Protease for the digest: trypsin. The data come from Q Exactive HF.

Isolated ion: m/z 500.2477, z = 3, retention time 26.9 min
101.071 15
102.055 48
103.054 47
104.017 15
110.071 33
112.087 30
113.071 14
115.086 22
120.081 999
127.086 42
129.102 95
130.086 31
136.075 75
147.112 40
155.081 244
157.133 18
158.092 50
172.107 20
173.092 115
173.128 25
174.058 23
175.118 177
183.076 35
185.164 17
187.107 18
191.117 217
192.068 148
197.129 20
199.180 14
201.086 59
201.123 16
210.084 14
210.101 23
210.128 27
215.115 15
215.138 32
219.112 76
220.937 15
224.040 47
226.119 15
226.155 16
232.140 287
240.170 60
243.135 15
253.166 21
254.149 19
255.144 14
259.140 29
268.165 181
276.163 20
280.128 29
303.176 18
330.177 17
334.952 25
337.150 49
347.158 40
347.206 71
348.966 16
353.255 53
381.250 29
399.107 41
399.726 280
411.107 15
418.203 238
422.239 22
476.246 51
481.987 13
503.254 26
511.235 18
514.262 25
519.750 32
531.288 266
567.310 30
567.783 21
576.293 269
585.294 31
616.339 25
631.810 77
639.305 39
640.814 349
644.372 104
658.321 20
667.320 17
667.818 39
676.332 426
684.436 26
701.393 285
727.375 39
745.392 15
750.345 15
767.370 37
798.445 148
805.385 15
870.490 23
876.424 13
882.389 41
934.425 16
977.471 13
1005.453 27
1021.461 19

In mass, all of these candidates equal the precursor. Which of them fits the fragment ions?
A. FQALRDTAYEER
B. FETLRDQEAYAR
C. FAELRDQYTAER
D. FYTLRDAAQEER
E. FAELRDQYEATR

Answer: E
b and y ions matched: 2 for A, 2 for B, 10 for C, 2 for D and 12 for E.

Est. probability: 0.99
Matched peaks: immonium F (120.081); y11(2+) (676.332); y10(2+) (640.814); y9(2+) (576.293); AT-H2O internal (155.081); a2 (191.117); y1 (175.118); AT internal (173.092); y10-H2O(2+) (631.810); b2 (219.112); immonium Y (136.075); y3 (347.206); y4 (476.246); y1-NH3 (158.092); immonium E (102.055); y7 (882.389); y5 (639.305); y11-NH3(2+) (667.818); y6 (767.370); EL-CO internal (215.138); y8(2+) (519.750); immonium R-NH3 (112.087); y2-NH3 (259.140); ELRD internal (514.262); y9-NH3(2+) (567.783); y2 (276.163); y8-NH3 (1021.461); y8-NH3(2+) (511.235); y11-H2O(2+) (667.320); y3-NH3 (330.177); y6-NH3 (750.345); EL internal (243.135); immonium Q (101.071)
Probably co-isolated: EAPGLIADGR, charge 2, m/z 499.77; its peaks: b2 (201.086); y2 (232.140); y4 (418.203); y5 (531.288); y6 (644.372); y7 (701.393); y8 (798.445)